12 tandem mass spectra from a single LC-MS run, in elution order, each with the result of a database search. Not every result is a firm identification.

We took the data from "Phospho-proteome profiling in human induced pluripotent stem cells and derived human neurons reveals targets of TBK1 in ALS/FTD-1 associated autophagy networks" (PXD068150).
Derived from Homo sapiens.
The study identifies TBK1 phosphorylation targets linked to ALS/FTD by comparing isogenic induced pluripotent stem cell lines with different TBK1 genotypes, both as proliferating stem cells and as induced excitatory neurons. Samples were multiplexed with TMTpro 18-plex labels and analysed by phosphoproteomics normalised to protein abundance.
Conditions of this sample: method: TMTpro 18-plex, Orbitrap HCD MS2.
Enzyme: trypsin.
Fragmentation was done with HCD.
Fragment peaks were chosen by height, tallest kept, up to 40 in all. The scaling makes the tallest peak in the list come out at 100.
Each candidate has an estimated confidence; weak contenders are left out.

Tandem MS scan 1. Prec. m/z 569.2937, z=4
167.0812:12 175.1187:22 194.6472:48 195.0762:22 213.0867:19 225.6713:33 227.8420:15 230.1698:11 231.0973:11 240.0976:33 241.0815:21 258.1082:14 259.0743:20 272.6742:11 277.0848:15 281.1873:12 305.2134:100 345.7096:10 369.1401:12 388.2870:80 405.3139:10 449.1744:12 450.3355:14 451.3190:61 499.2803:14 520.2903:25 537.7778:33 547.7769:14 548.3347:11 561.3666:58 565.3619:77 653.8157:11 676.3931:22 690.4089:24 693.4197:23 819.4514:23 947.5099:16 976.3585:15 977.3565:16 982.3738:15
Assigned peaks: {"451.32": "y(1) +K(+304.21)", "565.36": "y(2) +N", "693.42": "y(3) +Q", "561.37": "b(2) +K(+304.21)Q", "281.19": "b(2)++", "690.41": "b(3) +E", "345.71": "b(3)++", "819.45": "b(4) +E", "947.51": "b(5) +Q", "547.78": "b(6)++ +M(+15.99)", "548.33": "y(2)-NH3", "676.39": "y(3)-NH3", "272.67": "b(2)-NH3++", "653.82": "b(8)-H2O++", "405.31": "a(1)", "305.21": "whole tag"}
Candidate: K(+304.21)QEEQM(+15.99)ETEQQNK(+304.21), 95%
Mass error: +0.1 ppm
Intensity explained: 48%
Cleavages seen: 8 of 12
Neutral mass: 2273.146 Da

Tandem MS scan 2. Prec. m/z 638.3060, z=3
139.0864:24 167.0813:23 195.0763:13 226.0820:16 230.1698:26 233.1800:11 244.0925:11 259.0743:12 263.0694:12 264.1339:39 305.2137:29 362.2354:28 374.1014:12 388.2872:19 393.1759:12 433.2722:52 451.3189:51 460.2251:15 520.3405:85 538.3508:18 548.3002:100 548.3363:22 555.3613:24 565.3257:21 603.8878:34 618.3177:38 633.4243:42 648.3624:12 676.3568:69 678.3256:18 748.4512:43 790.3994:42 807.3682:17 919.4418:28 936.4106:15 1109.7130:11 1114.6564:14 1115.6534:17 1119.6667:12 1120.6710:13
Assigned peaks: {"451.32": "y(1) +K(+304.21)", "618.32": "y(2) +S(+79.97)", "362.24": "b(1) +(+304.21)-G", "433.27": "b(2) +A", "548.30": "b(3) +D", "676.36": "b(4) +Q", "790.40": "b(5) +N", "919.44": "b(6) +E", "520.34": "y(2)-H3PO4", "633.42": "y(3)-H3PO4", "748.45": "y(4)-H3PO4", "648.36": "a(4)", "244.09": "internal DQ", "263.07": "internal M(+15.99)D", "305.21": "whole tag"}
Candidate: (+304.21)-GADQNEM(+15.99)DIS(+79.97)K(+304.21) isolated at M+1, 99%
Intensity explained: 58%
Cleavages seen: 8 of 10
Neutral mass: 1911.896 Da (M+1 peak)

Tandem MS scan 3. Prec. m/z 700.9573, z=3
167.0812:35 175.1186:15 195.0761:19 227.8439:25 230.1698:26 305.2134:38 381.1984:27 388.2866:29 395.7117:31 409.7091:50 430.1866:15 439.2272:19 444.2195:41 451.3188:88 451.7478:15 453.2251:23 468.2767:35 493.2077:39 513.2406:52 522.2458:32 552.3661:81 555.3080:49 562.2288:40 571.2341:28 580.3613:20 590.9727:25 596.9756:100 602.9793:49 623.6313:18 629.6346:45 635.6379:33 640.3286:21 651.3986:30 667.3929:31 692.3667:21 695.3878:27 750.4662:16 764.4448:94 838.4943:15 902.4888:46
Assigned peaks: {"451.32": "y(1) +K(+304.21)", "552.37": "y(2) +T", "667.39": "y(3) +D", "764.44": "y(4) +P", "468.28": "b(1) +(+304.21)-Y", "555.31": "b(2) +S", "692.37": "b(3) +H", "430.19": "b(4)++ +S(+79.97)", "381.20": "b(4)-H3PO4++", "409.71": "b(5)-H3PO4++", "493.21": "b(6)-H3PO4++", "305.21": "whole tag"}
Candidate: (+304.21)-YSHS(+79.97)GS(+79.97)SS(+79.97)PDTK(+304.21), 55% or (+304.21)-YSHS(+79.97)GSS(+79.97)S(+79.97)PDTK(+304.21), 35% or (+304.21)-YSHS(+79.97)GS(+79.97)S(+79.97)SPDTK(+304.21), 10%
The peaks do not settle the modification site.
Neutral mass: 2099.850 Da

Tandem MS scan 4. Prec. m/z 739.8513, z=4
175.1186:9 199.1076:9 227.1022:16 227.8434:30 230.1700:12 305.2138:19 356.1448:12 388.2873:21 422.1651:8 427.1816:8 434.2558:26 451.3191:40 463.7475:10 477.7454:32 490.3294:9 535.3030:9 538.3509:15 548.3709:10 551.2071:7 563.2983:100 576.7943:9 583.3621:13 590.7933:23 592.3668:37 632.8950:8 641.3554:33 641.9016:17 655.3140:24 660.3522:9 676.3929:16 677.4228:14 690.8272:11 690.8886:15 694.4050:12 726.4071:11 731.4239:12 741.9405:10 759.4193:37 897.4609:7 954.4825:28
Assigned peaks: {"451.32": "y(1) +K(+304.21)", "538.35": "y(2) +S", "641.36": "y(6)++", "690.89": "y(7)++ +V", "726.41": "y(8)++ +A", "434.26": "b(1) +(+304.21)-E", "563.30": "b(2) +E", "660.35": "b(3) +P", "759.42": "b(4) +V", "694.41": "y(4)-H3PO4", "592.37": "y(6)-H3PO4++", "641.90": "y(7)-H3PO4++", "677.42": "y(8)-H3PO4++", "741.94": "y(9)-H3PO4++", "535.30": "a(2)", "731.42": "a(4)", "199.11": "internal EP-CO", "227.10": "internal EP", "356.14": "internal PEE", "427.18": "internal PEEA", "490.33": "internal GK(+304.21)", "305.21": "whole tag"}
Candidate: (+304.21)-EEPVS(+79.97)S(+79.97)GPEEAVGK(+304.21)SS(+79.97)SK(+304.21), 50% or (+304.21)-EEPVS(+79.97)S(+79.97)GPEEAVGK(+304.21)S(+79.97)SSK(+304.21), 45%
The peaks do not settle the modification site.
Neutral mass: 2955.376 Da

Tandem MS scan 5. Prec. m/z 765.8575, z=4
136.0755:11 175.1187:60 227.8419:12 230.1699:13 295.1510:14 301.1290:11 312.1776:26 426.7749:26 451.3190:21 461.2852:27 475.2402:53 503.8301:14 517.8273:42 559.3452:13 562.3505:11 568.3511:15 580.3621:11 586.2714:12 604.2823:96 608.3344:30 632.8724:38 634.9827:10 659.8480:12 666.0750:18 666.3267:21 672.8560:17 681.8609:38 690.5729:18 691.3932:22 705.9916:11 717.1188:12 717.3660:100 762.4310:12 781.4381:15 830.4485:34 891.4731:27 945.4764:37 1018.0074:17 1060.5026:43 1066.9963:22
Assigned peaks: {"175.12": "y(1) +R", "312.18": "y(2) +H", "475.24": "y(3) +Y", "604.28": "y(4) +E", "717.37": "y(5) +L", "830.45": "y(6) +L", "945.48": "y(7) +D", "1060.50": "y(8) +D", "426.77": "b(2)++ +(+304.21)-K(+304.21)N(+0.98)", "295.15": "y(2)-NH3", "586.27": "y(4)-H2O", "461.29": "b(3)-H3PO4++", "517.83": "b(4)-H3PO4++", "608.33": "b(5)-H3PO4++", "672.86": "b(6)-H3PO4++", "1067.00": "b(13)-H3PO4++", "301.13": "internal YH", "136.08": "imm(Y)"}
Candidate: (+304.21)-K(+304.21)N(+0.98)S(+79.97)IT(+79.97)EISDNEDDLLEYHR, 90%
Mass error: -0.5 ppm
Intensity explained: 63%
Cleavages seen: 9 of 18
Neutral mass: 3059.401 Da

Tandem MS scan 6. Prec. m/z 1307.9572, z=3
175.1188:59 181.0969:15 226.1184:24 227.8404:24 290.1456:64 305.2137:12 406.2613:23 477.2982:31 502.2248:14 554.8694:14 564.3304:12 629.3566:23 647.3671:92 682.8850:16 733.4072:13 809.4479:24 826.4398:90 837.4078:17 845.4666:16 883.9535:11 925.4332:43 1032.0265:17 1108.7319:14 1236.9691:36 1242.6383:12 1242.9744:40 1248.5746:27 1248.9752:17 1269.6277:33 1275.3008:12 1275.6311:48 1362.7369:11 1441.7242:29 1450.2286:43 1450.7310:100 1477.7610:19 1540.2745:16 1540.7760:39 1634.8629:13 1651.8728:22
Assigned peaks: {"175.12": "y(1) +R", "290.15": "y(2) +D", "502.22": "y(4) +PD", "682.89": "y(12)++", "733.41": "y(13)++ +T", "1651.87": "y(15) +GE", "826.44": "y(15)++", "883.95": "y(16)++ +N(+0.98)", "1032.03": "y(19)++ +PQA", "406.26": "b(1) +(+304.21)-T", "477.30": "b(2) +A", "564.33": "b(3) +S", "1540.27": "y(30)-H3PO4++", "647.37": "b(4)-H3PO4", "845.47": "b(6)-H3PO4", "925.43": "b(6)-H2O", "1248.57": "b(9)-NH3", "1275.30": "prec-H3PO4+++", "226.12": "internal PQ", "305.21": "whole tag", "1275.63": "prec-H3PO4+++ 13C", "1540.78": "y(30)-H3PO4++ 13C"}
Candidate: (+304.21)-TAST(+79.97)PTPPQT(+79.97)GGGLEPQAN(+0.98)GETPQVAVIVRPDDR, 90%
Mass error: -0.5 ppm
Intensity explained: 59%
Cleavages seen: 11 of 33
Neutral mass: 3920.850 Da

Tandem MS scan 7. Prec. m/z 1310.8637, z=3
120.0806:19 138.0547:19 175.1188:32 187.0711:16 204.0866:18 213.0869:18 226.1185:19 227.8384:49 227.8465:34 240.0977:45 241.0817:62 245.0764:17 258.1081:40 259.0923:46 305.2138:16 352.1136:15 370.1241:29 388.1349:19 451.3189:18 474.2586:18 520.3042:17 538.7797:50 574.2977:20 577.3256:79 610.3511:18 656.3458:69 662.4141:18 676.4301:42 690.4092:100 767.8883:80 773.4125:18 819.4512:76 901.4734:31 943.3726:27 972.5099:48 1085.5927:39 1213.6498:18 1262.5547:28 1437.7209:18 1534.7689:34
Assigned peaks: none
Candidate: not identified
Neutral mass: 3929.569 Da

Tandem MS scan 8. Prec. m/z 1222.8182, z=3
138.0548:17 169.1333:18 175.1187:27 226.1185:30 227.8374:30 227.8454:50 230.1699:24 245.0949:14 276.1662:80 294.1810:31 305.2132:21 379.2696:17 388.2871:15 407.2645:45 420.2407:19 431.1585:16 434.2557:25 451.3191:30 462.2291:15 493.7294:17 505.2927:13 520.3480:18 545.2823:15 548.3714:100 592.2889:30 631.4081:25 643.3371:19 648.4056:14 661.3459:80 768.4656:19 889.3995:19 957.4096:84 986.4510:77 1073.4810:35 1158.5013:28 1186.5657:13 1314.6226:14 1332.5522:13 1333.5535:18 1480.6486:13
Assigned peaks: {"451.32": "y(1) +K(+304.21)", "548.37": "y(2) +P", "420.24": "b(1) +(+304.21)-D", "592.29": "b(3) +GD", "957.41": "b(6) +SYD", "1332.55": "b(9) +PYD", "631.41": "y(3)-H3PO4", "768.47": "y(4)-H3PO4", "305.21": "whole tag", "1333.55": "b(9) 13C"}
Candidate: (+304.21)-DGDSYDPYDFS(+79.97)DT(+79.97)EEEM(+15.99)PQVHT(+79.97)PK(+304.21), 75%
Neutral mass: 3665.433 Da

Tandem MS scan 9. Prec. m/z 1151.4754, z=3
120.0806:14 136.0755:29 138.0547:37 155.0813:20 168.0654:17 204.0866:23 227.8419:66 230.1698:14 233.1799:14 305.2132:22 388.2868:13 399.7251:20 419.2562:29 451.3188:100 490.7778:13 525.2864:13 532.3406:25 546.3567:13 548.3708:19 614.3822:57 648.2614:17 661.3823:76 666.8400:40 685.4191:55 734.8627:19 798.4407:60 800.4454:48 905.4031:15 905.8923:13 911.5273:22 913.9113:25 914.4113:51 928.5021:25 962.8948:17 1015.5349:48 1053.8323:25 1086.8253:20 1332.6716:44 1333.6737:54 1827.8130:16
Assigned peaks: {"451.32": "y(1) +K(+304.21)", "614.38": "y(2) +Y", "685.42": "y(3) +A", "800.45": "y(4) +D", "928.50": "y(5) +Q", "1015.53": "y(6) +S", "1332.67": "y(9) +PGY", "666.84": "y(9)++", "419.26": "b(1) +(+304.21)-N", "532.34": "b(2) +L", "661.38": "b(3) +E", "798.44": "b(4) +H", "399.73": "b(4)++", "911.53": "b(5) +L", "490.78": "b(6)-H3PO4++", "155.08": "internal PG", "648.26": "internal PGYSQD", "120.08": "imm(F)", "136.08": "imm(Y)", "305.21": "whole tag", "1333.67": "y(9) 13C"}
Candidate: (+304.21)-NLEHLS(+79.97)S(+79.97)FSS(+79.97)DEDDPGYSQDAYK(+304.21), 35% or (+304.21)-NLEHLS(+79.97)S(+79.97)FS(+79.97)SDEDDPGYSQDAYK(+304.21), 30% or (+304.21)-NLEHLS(+79.97)SFS(+79.97)S(+79.97)DEDDPGYSQDAYK(+304.21), 30%
The peaks do not settle the modification site.
Neutral mass: 3451.404 Da

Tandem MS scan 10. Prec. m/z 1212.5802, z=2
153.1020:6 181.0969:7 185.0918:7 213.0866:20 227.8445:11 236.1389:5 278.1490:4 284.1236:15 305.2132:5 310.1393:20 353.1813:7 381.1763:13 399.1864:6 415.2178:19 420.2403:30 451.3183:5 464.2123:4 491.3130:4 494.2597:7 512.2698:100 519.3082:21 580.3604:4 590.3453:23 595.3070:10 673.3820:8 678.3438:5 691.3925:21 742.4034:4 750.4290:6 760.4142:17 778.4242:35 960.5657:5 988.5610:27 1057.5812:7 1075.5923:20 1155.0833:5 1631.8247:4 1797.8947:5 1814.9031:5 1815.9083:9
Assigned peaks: {"415.22": "y(4)", "512.27": "y(5) +P", "420.24": "b(1) +(+304.21)-D", "519.31": "b(2) +V", "590.35": "b(3) +A", "691.39": "b(4) +T", "778.42": "b(5) +S", "988.56": "b(7) +PI", "1075.59": "b(8) +S", "494.26": "y(5)-H2O", "595.31": "y(6)-H3PO4", "673.38": "b(4)-H2O", "760.41": "b(5)-H2O", "1057.58": "b(8)-H2O", "1814.90": "b(15)-H3PO4", "491.31": "a(2)", "750.43": "a(5)", "960.57": "a(7)", "185.09": "internal SP", "213.09": "internal PD", "284.12": "internal PDA", "310.14": "internal PPD", "381.18": "internal PPDA", "305.21": "whole tag", "1815.91": "b(15)-H3PO4 13C"}
Candidate: (+304.21)-DVATSPISPTENNTT(+79.97)PPDAL, 55% or (+304.21)-DVATSPISPT(+79.97)ENNTTPPDAL, 25% or (+304.21)-DVATSPISPTENNT(+79.97)TPPDAL, 15%
The peaks do not settle the modification site.
Neutral mass: 2423.146 Da

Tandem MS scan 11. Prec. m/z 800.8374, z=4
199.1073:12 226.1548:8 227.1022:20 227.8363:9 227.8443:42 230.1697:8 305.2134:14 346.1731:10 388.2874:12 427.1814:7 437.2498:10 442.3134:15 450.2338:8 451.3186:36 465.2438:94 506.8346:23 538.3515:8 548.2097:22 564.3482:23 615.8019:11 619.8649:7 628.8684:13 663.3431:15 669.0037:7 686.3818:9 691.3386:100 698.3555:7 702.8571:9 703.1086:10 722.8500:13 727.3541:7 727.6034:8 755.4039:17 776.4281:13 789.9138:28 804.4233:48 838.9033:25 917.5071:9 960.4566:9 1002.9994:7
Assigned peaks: {"451.32": "y(1) +K(+304.21)", "442.31": "y(2)++ +K(+304.21)", "506.83": "y(3)++ +E", "564.35": "y(4)++ +D", "628.87": "y(5)++ +E", "686.38": "y(6)++ +D", "465.24": "b(1) +(+304.21)-C(+57.02)", "691.34": "b(3) +PE", "804.42": "b(4) +I", "917.51": "b(5) +L", "619.86": "y(5)-H2O++", "437.25": "a(1)", "663.34": "a(3)", "776.43": "a(4)", "199.11": "internal PE-CO", "227.10": "internal PE", "305.21": "whole tag"}
Candidate: (+304.21)-C(+57.02)PEILS(+79.97)DES(+79.97)S(+79.97)S(+79.97)DEDEK(+304.21)K(+304.21), 95%
Mass error: +0.7 ppm
Intensity explained: 61%
Cleavages seen: 10 of 16
Neutral mass: 3199.320 Da

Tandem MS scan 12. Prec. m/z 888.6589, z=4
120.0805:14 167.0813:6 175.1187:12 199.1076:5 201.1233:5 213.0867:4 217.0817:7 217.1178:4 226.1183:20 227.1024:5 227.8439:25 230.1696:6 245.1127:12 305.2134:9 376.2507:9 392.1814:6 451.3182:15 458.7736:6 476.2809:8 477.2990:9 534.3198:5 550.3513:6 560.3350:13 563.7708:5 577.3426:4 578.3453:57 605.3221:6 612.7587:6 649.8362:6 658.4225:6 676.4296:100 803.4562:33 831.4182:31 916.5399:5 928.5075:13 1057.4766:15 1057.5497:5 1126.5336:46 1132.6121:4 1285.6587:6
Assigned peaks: {"175.12": "y(1) +R", "476.28": "y(4) +TLS", "605.32": "y(5) +E", "831.42": "y(7) +PE", "612.76": "y(10)++ +PS(+79.97)E", "376.25": "b(1) +(+304.21)-A", "477.30": "b(2) +T", "578.35": "b(3) +T", "803.46": "b(5) +PQ", "916.54": "b(6) +L", "1132.61": "b(8) +TD", "1126.53": "y(10)-H3PO4", "563.77": "y(10)-H3PO4++", "560.34": "b(3)-H2O", "550.35": "a(3)", "199.11": "internal TP", "201.12": "internal SL", "217.08": "internal TD", "226.12": "internal PQ", "227.10": "internal EP", "305.21": "whole tag"}
Candidate: (+304.21)-ATTPQLTDVS(+79.97)EDLDQQSLPS(+79.97)EPEETLSR isolated at M+1, 50% or (+304.21)-ATTPQLTDVSEDLDQQS(+79.97)LPS(+79.97)EPEETLSR isolated at M+1, 35%
The peaks do not settle the modification site.
Neutral mass: 3550.606 Da (M+1 peak)